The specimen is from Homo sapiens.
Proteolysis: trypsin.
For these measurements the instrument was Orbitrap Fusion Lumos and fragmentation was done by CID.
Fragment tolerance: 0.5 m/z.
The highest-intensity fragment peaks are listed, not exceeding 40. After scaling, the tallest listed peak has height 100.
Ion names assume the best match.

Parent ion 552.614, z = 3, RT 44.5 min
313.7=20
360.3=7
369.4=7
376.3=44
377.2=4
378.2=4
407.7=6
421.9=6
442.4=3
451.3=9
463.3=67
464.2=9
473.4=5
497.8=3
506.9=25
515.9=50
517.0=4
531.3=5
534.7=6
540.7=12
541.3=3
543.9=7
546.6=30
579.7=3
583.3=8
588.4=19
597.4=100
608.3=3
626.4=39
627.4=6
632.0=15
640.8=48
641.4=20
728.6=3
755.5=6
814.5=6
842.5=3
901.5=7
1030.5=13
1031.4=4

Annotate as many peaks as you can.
{"y1": 376.3, "y2": 463.3, "y3": 626.4, "y3++": 313.7, "y4": 755.5, "y5": 842.5, "y5++": 421.9, "y10++": 728.6, "b7": 814.5, "b7++": 407.7, "b8": 901.5, "b8++": 451.3, "b9": 1030.5, "b9++": 515.9, "b10++": 597.4, "b11++": 640.8, "y3-H2O": 608.3, "b8-H2O++": 442.4, "b9-H2O++": 506.9, "b10-H2O++": 588.4, "b11-H2O++": 632.0, "a5": 541.3, "precursor-H2O+++": 546.6, "y1 iso1": 377.2, "y2 iso1": 464.2, "y3 iso1": 627.4, "b9 iso1": 1031.4}

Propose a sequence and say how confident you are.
{"SIRPDNMSEYSK(+229.16)": "99%"}

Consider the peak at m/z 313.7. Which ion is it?
The peak at m/z 313.7 comes from y3++, that is, the last 3 residues (YSK), charge 2+.

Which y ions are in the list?
y1, y2, y3, y4, y5 and y10.

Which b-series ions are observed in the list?
b7, b8, b9, b10 and b11.